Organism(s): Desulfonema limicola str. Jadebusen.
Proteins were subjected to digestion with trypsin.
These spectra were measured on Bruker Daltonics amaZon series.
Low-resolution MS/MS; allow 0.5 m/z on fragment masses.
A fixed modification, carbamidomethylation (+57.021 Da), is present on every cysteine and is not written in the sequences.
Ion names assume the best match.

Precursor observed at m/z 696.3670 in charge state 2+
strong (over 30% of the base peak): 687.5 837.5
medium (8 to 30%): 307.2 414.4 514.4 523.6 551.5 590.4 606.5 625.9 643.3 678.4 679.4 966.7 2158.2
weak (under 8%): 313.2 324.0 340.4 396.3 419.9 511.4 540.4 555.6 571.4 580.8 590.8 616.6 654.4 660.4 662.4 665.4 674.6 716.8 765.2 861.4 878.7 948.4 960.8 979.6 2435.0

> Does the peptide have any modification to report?
The answer is no.

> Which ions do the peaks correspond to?
precursor-H2O++ 687.5; y(7) 837.5; y(5) 643.3; y(4) 514.4; y(8) 966.7; y(10)-H2O++ 580.8; b(9) 878.7; b(6) 555.6; b(4) 313.2; y(11)-H2O++ 616.6; y(3)-NH3 396.3; y(9)++ 540.4; y(8)-H2O 948.4; b(10) 979.6

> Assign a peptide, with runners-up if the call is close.
AAAVIEGHETHTR (high, 99%)

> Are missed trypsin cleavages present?
Zero.

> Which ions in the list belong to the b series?
b4, b6, b9 and b10.

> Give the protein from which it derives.
Glyceraldehyde-3-phosphate dehydrogenase (gapB, A0A975BBE3), residues 342 to 354.